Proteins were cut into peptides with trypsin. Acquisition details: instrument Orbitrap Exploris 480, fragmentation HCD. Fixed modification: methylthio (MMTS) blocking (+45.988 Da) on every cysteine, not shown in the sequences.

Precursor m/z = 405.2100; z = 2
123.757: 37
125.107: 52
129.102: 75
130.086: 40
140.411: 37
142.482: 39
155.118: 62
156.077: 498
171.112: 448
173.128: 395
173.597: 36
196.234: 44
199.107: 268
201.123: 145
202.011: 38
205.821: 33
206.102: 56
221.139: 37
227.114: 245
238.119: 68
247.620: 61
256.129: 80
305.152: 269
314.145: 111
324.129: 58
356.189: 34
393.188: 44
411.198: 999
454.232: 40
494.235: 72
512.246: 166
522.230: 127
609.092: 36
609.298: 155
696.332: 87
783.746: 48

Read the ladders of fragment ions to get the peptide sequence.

The neutral mass of the precursor (m/z 405.2100, 2+) is 808.405 Da.

The y ladder begins at 19.018 (water plus a proton) and is read from the C-terminus:
y1 156.077: +137.059 = H
y2 227.114: +71.037 = A
y3 314.145: +87.031 = S
y4 411.198: +97.053 = P
y5 512.246: +101.048 = T
y6 609.298: +97.052 = P
y7 696.332: +87.034 = S
Remainder from the last y ion to MH+: 113.08 = L/I

The peptide that matches is LSPTPSAH, with a calculated mass of 808.408 Da. Caveat: nothing in these steps tells L from I.

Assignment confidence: 0.99
Fragment ions: 156.08 y1; 171.11 internal-PT-CO; 173.13 a2; 199.11 internal-PT; 201.12 b2; 206.10 y4(2+); 227.11 y2; 238.12 internal-PSA-H2O; 247.62 y5-H2O(2+); 256.13 internal-PSA; 305.15 y6(2+); 314.15 y3; 393.19 y4-H2O; 411.20 y4; 454.23 internal-PTPSA; 494.24 y5-H2O; 512.25 y5; 609.30 y6; 696.33 y7